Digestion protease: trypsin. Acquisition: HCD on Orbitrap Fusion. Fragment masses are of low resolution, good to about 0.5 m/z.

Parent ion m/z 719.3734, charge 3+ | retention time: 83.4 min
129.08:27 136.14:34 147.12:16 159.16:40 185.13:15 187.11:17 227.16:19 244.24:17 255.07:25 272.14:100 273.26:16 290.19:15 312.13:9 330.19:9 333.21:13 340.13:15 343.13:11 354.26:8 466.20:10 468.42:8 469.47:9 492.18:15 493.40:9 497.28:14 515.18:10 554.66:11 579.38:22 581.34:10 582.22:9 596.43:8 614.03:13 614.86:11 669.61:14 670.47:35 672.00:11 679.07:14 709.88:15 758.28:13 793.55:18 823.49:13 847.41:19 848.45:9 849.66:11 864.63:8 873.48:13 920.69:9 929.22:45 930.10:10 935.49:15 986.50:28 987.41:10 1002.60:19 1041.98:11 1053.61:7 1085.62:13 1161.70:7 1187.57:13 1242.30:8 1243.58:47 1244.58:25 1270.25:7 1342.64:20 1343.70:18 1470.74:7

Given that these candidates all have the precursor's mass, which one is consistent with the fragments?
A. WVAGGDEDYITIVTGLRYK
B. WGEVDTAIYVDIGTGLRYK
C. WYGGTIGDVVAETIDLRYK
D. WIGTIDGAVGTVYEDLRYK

Option D, WIGTIDGAVGTVYEDLRYK.

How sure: 0.99
Fragment annotation:
| m/z | ion |
|---|---|
| 129.08 | y1-H2O |
| 136.14 | Y immonium |
| 147.12 | y1 |
| 159.16 | W immonium |
| 272.14 | a2 |
| 290.19 | y4²⁺ |
| 466.20 | y3 |
| 579.38 | y4 |
| 672.00 | y11²⁺ |
| 793.55 | y14²⁺ |
| 823.49 | y6 |
| 929.22 | y17²⁺ |
| 986.50 | y7 |
| 987.41 | y7 M+1 |
| 1053.61 | b11-H2O |
| 1085.62 | y8 |
| 1243.58 | y10 |
| 1244.58 | y10 M+1 |
| 1342.64 | y11 |
| 1343.70 | y11 M+1 |
| 1470.74 | y13 |